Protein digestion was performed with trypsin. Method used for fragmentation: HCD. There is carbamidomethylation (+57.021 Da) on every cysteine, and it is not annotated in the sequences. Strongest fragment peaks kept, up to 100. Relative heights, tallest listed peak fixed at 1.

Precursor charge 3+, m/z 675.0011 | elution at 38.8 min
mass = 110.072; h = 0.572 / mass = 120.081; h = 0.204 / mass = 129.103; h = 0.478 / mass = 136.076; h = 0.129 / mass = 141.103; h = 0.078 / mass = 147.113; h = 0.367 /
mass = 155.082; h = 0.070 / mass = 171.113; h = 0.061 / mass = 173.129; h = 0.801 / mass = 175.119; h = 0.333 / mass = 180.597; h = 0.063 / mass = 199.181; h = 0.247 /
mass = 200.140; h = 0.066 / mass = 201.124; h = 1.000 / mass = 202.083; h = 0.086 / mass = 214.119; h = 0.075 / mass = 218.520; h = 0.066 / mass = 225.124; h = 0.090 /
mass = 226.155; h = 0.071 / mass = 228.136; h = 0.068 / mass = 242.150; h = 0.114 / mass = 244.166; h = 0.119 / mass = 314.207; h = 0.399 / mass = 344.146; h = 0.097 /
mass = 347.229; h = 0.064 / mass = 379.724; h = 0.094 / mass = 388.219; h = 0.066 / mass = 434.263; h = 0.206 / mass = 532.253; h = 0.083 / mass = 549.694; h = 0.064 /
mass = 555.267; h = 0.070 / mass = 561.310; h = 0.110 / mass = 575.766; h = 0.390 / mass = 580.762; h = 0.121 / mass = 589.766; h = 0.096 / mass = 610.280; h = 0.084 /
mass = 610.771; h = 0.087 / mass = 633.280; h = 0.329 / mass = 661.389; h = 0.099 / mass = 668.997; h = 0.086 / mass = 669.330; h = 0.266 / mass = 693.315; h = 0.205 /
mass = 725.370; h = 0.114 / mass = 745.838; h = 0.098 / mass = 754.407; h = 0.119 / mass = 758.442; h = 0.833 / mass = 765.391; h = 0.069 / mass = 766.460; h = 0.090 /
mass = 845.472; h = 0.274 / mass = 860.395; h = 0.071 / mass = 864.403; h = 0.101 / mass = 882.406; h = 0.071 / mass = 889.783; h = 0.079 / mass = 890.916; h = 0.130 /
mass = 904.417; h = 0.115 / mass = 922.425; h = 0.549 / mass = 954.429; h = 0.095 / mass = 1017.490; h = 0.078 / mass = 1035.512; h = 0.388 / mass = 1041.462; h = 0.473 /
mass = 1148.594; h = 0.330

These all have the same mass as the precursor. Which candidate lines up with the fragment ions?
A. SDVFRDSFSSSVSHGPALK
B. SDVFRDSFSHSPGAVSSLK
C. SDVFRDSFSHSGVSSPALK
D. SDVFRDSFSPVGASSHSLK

Best fit: B
In terms of matched b and y ions, the counts are 4 for A, 13 for B, 9 for C and 5 for D.

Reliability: almost certain, 99%
Interpreted peaks: y1 = 147.113, y3 = 347.229, y4 = 434.263, y7 = 661.389, y8 = 758.442, y8^2 = 379.724, y9 = 845.472, b8 = 954.429, b9 = 1041.462, b10^2 = 589.766, b11^2 = 633.280, b14^2 = 745.838, b17^2 = 882.406, y1-H2O = 129.103, b10-H2O^2 = 580.762, precursor-H2O^3 = 668.997, precursor-NH3^3 = 669.330, int(GAV) = 228.136, Imm-H = 110.072, Imm-F = 120.081